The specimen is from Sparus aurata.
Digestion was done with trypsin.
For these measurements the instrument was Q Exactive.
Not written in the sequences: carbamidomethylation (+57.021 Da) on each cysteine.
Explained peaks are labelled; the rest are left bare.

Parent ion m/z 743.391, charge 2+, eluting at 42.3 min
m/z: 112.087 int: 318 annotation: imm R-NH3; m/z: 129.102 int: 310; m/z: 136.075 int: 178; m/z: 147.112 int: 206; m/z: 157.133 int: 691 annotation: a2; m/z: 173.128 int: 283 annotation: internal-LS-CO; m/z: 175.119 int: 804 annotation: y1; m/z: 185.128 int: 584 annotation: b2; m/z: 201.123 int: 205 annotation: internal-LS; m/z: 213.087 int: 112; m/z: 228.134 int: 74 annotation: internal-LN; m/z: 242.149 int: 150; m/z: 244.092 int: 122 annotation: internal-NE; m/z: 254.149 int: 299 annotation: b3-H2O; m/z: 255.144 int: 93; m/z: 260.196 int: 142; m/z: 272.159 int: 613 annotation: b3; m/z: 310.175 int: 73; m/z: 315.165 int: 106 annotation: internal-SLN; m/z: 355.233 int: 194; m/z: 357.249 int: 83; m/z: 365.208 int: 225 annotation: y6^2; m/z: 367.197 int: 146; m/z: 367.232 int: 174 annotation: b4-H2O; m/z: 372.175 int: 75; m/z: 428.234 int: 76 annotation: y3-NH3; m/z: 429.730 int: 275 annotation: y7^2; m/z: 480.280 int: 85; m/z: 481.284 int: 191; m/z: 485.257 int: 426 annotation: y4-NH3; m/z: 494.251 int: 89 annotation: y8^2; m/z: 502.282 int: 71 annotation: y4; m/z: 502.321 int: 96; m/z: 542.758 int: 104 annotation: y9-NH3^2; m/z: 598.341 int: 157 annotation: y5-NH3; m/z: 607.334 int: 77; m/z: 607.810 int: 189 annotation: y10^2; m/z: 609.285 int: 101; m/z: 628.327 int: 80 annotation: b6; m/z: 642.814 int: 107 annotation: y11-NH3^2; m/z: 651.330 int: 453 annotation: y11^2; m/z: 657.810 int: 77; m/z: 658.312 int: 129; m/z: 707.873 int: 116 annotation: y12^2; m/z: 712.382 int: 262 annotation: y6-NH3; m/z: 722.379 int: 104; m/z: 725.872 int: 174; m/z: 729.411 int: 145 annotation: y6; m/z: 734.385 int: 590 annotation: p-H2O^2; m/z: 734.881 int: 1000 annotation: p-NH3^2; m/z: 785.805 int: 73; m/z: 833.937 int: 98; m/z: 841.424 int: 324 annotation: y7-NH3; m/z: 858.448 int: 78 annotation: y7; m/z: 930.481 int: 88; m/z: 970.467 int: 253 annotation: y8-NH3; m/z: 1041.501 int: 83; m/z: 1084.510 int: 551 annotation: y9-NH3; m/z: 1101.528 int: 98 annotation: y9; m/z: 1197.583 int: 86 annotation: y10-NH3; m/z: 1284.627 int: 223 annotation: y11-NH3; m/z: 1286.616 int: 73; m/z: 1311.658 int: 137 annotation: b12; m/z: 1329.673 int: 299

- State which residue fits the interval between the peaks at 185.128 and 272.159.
  The step is 87.031; serine (S) has residue mass 87.032 and matches it.

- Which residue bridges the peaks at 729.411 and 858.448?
  Delta = 129.037; match: glutamate (E) (residue mass 129.043).

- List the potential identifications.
  ALSLNEENLGNRR [almost certain, 99%]

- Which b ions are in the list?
  b2, b3, b6 and b12.

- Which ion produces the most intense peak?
  m/z 734.881 is due to p-NH3^2, that is, the whole peptide after loss of ammonia.

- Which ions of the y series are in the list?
  y1, y4, y6, y7, y8, y9, y10, y11 and y12.